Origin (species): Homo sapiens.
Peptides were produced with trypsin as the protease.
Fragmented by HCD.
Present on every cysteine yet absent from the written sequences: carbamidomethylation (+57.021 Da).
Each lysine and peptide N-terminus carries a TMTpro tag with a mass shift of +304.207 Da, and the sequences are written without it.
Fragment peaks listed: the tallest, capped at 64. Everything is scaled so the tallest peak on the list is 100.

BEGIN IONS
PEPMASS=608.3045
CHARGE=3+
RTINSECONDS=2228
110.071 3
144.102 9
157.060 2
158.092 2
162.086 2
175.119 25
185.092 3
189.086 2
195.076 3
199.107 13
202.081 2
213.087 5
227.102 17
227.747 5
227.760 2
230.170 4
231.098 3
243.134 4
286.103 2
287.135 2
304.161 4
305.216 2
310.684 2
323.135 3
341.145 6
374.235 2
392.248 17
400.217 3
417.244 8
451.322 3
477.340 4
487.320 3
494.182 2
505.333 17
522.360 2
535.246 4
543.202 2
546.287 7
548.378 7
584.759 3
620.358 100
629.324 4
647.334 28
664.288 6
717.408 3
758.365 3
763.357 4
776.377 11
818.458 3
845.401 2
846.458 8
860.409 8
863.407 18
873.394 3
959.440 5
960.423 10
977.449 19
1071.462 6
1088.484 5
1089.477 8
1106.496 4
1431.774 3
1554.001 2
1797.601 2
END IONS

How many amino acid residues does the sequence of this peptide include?
Peptide length = 13 residues.

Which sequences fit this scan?
SLDPENSETELER
Confidence in the match: confident, 99%

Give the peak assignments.
158.092: y1-NH3
175.119: y1
185.092: internal-DP-CO
199.107: internal-PE-CO
202.081: internal-NS
213.087: internal-DP
227.102: internal-PE
231.098: internal-ET
243.134: internal-EL
287.135: y2-NH3
304.161: y2
305.216: cleaved tag
323.135: internal-PEN-H2O
341.145: internal-PEN
392.248: b1
400.217: y3-NH3
417.244: y3
477.340: a2
487.320: b2-H2O
505.333: b2
546.287: y4
620.358: b3
629.324: y5-H2O
647.334: y5
717.408: b4
758.365: y6-H2O
776.377: y6
818.458: a5
845.401: y7-H2O
846.458: b5
863.407: y7
959.440: y8-H2O
960.423: y8-NH3
977.449: y8
1088.484: y9-H2O
1089.477: y9-NH3
1106.496: y9